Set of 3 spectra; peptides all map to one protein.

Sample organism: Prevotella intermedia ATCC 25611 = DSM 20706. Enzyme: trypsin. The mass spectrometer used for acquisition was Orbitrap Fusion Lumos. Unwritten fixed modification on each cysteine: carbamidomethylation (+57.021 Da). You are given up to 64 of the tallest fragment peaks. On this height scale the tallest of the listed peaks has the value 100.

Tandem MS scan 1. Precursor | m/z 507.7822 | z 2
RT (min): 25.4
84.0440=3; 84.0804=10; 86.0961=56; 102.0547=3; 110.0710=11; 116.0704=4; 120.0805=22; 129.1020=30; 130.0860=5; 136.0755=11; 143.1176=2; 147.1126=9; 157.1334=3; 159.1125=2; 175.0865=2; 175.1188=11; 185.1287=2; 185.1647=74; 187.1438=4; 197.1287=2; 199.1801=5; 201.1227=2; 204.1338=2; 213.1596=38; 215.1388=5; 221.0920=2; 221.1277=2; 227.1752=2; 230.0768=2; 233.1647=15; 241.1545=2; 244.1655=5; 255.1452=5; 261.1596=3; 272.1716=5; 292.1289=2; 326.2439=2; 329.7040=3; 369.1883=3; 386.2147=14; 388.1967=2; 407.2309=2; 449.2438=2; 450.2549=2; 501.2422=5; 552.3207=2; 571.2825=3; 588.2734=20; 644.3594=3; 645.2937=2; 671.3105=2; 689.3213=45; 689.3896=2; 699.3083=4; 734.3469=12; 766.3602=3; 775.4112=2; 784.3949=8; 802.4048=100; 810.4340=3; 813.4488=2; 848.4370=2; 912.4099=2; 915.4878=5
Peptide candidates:
#1 VILTSDNPR	very high, 99%
What each peak is:
* 175.1188 = y1
* 272.1716 = y2
* 386.2147 = y3
* 501.2422 = y4
* 588.2734 = y5
* 689.3213 = y6
* 802.4048 = y7
* 915.4878 = y8
* 213.1596 = b2
* 326.2439 = b3
* 255.1452 = y2-NH3
* 369.1883 = y3-NH3
* 671.3105 = y6-H2O
* 784.3949 = y7-H2O
* 449.2438 = y8-H2O++
* 185.1647 = a2
* 187.1438 = int. LT-CO
* 197.1287 = int. LT-H2O
* 199.1801 = int. IL-CO
* 215.1388 = int. LT
* 227.1752 = int. IL
* 230.0768 = int. DN
* 86.0961 = immonium L/I

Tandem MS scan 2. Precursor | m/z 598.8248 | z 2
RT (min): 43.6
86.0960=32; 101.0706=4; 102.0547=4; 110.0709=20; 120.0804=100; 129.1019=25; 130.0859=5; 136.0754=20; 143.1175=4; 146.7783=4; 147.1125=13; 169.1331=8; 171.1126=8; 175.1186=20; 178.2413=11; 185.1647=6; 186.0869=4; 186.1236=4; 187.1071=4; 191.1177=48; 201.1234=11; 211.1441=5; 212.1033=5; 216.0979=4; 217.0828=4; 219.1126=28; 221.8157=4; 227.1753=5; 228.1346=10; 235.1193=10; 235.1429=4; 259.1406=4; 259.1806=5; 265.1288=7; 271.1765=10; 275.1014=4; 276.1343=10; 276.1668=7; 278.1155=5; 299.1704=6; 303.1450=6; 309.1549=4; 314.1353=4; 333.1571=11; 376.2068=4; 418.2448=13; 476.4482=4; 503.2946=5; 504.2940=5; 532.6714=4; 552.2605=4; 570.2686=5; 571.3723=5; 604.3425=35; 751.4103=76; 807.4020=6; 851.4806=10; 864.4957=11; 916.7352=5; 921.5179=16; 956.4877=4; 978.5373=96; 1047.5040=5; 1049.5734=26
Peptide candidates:
#1 FAGGLFTNLTR	very high, 99%
What each peak is:
* 175.1186 = y1
* 276.1668 = y2
* 503.2946 = y4
* 604.3425 = y5
* 751.4103 = y6
* 376.2068 = y6++
* 864.4957 = y7
* 921.5179 = y8
* 978.5373 = y9
* 1049.5734 = y10
* 219.1126 = b2
* 276.1343 = b3
* 333.1571 = b4
* 259.1406 = y2-NH3
* 191.1177 = a2
* 143.1175 = int. GL-CO
* 171.1126 = int. GL
* 186.0869 = int. AGG
* 216.0979 = int. TN
* 228.1346 = int. NL
* 299.1704 = int. AGGL
* 86.0960 = immonium L/I
* 120.0804 = immonium F

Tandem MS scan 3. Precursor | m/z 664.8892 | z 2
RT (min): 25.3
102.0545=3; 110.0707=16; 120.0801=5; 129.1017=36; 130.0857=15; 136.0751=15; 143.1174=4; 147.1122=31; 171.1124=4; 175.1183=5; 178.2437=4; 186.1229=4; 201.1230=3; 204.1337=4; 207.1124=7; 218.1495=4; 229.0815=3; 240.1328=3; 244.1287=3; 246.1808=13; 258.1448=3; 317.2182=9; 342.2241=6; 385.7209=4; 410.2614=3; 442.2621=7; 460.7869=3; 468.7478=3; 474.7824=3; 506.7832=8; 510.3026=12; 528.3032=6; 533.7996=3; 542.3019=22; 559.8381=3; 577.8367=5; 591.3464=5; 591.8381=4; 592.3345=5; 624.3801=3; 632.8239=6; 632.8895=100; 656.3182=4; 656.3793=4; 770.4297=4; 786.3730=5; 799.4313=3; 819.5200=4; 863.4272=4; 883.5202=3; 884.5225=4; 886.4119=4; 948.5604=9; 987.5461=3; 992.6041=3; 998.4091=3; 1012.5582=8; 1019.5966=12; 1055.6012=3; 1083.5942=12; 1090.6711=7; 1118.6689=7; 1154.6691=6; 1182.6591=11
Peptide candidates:
#1 GKRPLM[Oxidation]ALEAVK	very high, 99%
What each peak is:
* 147.1122 = y1
* 246.1808 = y2
* 317.2182 = y3
* 987.5461 = y9
* 186.1229 = b2
* 342.2241 = b3
* 770.4297 = b7
* 385.7209 = b7++
* 883.5202 = b8
* 442.2621 = b8++
* 1012.5582 = b9
* 506.7832 = b9++
* 1083.5942 = b10
* 542.3019 = b10++
* 1182.6591 = b11
* 591.8381 = b11++
* 129.1017 = y1-H2O
* 130.0857 = y1-NH3
* 819.5200 = b8-CH4SO
* 948.5604 = b9-CH4SO
* 1019.5966 = b10-CH4SO
* 1118.6689 = b11-CH4SO
* 1055.6012 = a10
* 1154.6691 = a11
* 632.8895 = precursor-CH4SO++
* 656.3793 = precursor-NH3++
* 102.0545 = immonium E
* 592.3345 = b11++ isotope

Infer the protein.
UDP-N-acetylmuramoyl-L-alanyl-D-glutamate--2,6-diaminopimelate ligase (murE, A0A2M8MBC5).

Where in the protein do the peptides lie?
FAGGLFTNLTR (195-205), GKRPLMALEAVK (383-394), VILTSDNPR (399-407).

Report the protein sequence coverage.
Coverage: 32 of 486 residues, 7%.